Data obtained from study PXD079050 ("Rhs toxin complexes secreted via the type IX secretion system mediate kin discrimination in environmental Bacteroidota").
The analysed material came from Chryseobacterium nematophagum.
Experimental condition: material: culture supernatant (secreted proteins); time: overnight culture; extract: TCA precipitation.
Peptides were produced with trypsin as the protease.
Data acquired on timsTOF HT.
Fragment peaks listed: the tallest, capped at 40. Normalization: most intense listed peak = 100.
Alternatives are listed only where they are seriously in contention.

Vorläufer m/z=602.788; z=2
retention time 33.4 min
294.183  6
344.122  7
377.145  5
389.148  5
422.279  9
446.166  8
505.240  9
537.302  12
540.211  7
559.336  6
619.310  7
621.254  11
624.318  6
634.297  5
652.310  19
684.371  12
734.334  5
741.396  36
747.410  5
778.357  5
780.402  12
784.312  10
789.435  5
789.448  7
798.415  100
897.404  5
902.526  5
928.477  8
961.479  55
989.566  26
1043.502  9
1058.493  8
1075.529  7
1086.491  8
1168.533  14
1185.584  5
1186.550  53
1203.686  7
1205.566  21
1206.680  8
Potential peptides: {"ENYGGFDKFK": 0.99}
Mods: none
Chemical formula: C56H77N13O17
Explained intensity: 49%
Cleavages seen: 8 of 9
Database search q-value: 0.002
Observed mass: 1203.561 Da
Termini: one end was not made by the enzyme
Residues the ladder does not order: F9-K10
Peak annotations:
798.42	y7+
961.48	y8+
741.40	y6+
684.37	y5+
537.30	y4+
780.40	y7-H2O+
422.28	y3+
1058.49	y9-NH3+
446.17	b4-H2O+
1075.53	y9+
294.18	y2+
377.15	internal-GGFD
389.15	b3-H2O+